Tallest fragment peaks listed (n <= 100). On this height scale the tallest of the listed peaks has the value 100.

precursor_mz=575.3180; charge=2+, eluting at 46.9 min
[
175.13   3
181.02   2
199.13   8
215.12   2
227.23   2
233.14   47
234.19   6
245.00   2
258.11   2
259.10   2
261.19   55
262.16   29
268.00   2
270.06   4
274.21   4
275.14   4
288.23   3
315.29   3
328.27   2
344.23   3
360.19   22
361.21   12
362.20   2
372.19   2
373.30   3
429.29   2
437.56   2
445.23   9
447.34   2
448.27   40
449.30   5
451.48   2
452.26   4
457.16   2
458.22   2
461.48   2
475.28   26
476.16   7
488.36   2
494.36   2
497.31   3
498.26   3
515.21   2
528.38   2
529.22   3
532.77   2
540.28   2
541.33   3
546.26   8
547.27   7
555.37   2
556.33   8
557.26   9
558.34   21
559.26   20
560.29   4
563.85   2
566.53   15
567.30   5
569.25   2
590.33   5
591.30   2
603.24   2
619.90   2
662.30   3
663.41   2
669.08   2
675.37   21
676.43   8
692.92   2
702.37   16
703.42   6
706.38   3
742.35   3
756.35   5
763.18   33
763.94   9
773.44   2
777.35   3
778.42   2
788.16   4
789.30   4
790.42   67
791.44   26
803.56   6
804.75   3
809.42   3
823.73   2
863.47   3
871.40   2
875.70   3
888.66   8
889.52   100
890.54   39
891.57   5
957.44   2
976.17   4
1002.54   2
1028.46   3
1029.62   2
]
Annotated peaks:
- 175.13: y1
- 233.14: a2
- 261.19: b2
- 262.16: y2
- 344.23: y3-NH3
- 360.19: b3
- 361.21: y3
- 362.20: y3 isotope
- 445.23: y8++
- 447.34: a4
- 448.27: y4
- 449.30: y4 isotope
- 475.28: b4
- 476.16: b4 isotope
- 546.26: a5
- 556.33: b5-H2O
- 557.26: b5-NH3
- 558.34: y5-H2O
- 566.53: precursor-H2O++
- 675.37: y6
- 676.43: y6 isotope
- 702.37: b6
- 703.42: b6 isotope
- 773.44: y7-NH3
- 790.42: y7
- 791.44: y7 isotope
- 889.52: y8
- 890.54: y8 isotope
- 1002.54: y9
ID: FLVDVQSVSR [99%]
Modifications: none; Matched intensity: 70%; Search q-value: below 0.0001; Measured neutral mass: 1148.621 Da

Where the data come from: Species: Cutibacterium granulosum DSM 20700. Proteins were proteolysed with trypsin. Fragmentation was carried out by CID, with Orbitrap Fusion Lumos as the instrument. The fragment scans are low resolution (about ±0.5 m/z).